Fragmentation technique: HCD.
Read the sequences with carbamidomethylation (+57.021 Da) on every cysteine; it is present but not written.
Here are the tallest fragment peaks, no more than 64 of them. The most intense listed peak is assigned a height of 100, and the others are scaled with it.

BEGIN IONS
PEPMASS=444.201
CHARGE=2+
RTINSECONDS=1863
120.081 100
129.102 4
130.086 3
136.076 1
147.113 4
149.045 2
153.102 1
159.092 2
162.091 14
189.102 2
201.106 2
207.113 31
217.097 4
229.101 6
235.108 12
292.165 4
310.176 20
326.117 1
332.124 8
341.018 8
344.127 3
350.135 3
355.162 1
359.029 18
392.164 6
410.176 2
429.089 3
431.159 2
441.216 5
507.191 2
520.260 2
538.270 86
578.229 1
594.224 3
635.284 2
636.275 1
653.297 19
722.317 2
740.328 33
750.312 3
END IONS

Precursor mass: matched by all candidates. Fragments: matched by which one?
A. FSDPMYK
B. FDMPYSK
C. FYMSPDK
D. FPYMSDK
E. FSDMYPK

A - FSDPMYK.

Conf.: very strong, 99%
Assigned peaks: imm(F) at 120.081; y1-H2O at 129.102; y1-NH3 at 130.086; imm(Y) at 136.076; y1 at 147.113; internal PM-CO at 201.106; a2 at 207.113; b2-H2O at 217.097; internal PM at 229.101; b2 at 235.108; y2-H2O at 292.165; y2 at 310.176; b3-H2O at 332.124; internal DPM at 344.127; b3 at 350.135; internal PMY at 392.164; internal SDPM at 431.159; y3 at 441.216; internal DPMY at 507.191; y4-H2O at 520.260; y4 at 538.270; b5 at 578.229; y5-H2O at 635.284; y5-NH3 at 636.275; y5 at 653.297; y6-H2O at 722.317; y6 at 740.328